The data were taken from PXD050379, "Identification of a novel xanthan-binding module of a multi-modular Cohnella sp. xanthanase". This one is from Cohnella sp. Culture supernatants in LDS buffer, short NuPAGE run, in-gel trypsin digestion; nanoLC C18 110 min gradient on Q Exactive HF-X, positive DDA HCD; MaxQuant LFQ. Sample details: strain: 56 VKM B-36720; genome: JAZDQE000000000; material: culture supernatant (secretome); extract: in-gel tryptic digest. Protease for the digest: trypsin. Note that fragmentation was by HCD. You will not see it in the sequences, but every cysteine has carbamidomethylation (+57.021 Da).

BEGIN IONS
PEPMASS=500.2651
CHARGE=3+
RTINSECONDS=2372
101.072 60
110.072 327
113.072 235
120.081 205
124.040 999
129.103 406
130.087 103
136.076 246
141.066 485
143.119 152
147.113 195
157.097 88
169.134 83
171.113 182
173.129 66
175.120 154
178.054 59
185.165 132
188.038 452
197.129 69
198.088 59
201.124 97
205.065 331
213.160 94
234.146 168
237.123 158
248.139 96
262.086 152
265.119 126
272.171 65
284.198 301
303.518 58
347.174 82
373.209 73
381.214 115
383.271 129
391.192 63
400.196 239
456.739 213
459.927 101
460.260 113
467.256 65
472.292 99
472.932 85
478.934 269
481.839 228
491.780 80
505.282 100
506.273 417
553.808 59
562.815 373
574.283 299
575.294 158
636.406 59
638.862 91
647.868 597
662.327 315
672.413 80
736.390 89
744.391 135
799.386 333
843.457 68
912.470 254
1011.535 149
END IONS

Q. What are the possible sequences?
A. GM[Oxidation]GLIVLHSGHFSK
Confidence: 0.90

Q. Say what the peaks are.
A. 110.072 imm. H; 120.081 imm. F; 129.103 y1-H2O; 130.087 y1-NH3; 141.066 b2-CH4SO; 143.119 internal-GL-CO; 147.113 y1; 171.113 internal-GL; 185.165 internal-IV-CO; 198.088 b3-CH4SO; 205.065 b2; 213.160 internal-IV; 234.146 y2; 262.086 b3; 284.198 internal-GLI; 381.214 y3; 391.192 y7-H2O^2+; 400.196 y7^2+; 456.739 y8^2+; 478.934 precursor-CH4SO^3+; 506.273 y9^2+; 553.808 y10-H2O^2+; 562.815 y10^2+; 575.294 y5; 636.406 b7-CH4SO; 638.862 y12-H2O^2+; 647.868 y12^2+; 662.327 y6; 799.386 y7; 912.470 y8; 1011.535 y9